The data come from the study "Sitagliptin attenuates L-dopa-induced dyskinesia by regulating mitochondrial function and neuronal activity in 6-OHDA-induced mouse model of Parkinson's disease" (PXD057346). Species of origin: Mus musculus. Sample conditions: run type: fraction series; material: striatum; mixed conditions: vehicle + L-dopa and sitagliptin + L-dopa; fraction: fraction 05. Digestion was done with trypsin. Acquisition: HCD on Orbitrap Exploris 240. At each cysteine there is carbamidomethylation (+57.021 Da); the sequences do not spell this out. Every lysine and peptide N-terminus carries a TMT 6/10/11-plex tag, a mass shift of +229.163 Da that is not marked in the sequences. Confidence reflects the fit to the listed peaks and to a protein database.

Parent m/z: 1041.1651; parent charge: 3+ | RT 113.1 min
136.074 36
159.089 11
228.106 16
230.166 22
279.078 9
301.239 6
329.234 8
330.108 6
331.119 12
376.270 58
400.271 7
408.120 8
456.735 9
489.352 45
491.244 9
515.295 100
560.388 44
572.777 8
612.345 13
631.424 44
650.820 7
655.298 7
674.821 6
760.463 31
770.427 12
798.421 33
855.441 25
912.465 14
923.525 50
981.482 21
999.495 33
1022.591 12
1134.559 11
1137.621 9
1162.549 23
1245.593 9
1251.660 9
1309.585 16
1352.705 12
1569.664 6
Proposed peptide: VADPWGGSYM(ox)MESLTNDVYEAALK
Conf.: 99%
PTMs: oxidation on M10 | Formula: C133[13C]8H215N29[15N]2O44S2 | Calculated mass: 3120.5190 Da | Precursor error: -14.6 ppm | Matched intensity: 92% | Bonds covered: 21 of 23 | From protein: Methylmalonyl-CoA mutase, mitochondrial (Mmut, P16332) | Order not fixed by the main ion series: M11-E12, S13-L14
Assigned peaks: 136.074 = immonium Y; 159.089 = immonium W; 230.166 = intact tag; 279.078 = internal M(ox)M; 301.239 = a1; 329.234 = b1; 331.119 = internal TND; 376.270 = y1; 400.271 = b2; 408.120 = internal M(ox)ME; 489.352 = y2; 515.295 = b3; 560.388 = y3; 612.345 = b4; 631.424 = y4; 760.463 = y5; 770.427 = a5; 798.421 = b5; 855.441 = b6; 912.465 = b7; 923.525 = y6; 981.482 = b8-18; 999.495 = b8; 1022.591 = y7; 1134.559 = a9; 1137.621 = y8; 1162.549 = b9; 1245.593 = b10-64; 1251.660 = y9; 1309.585 = b10; 1352.705 = y10; 1569.664 = b12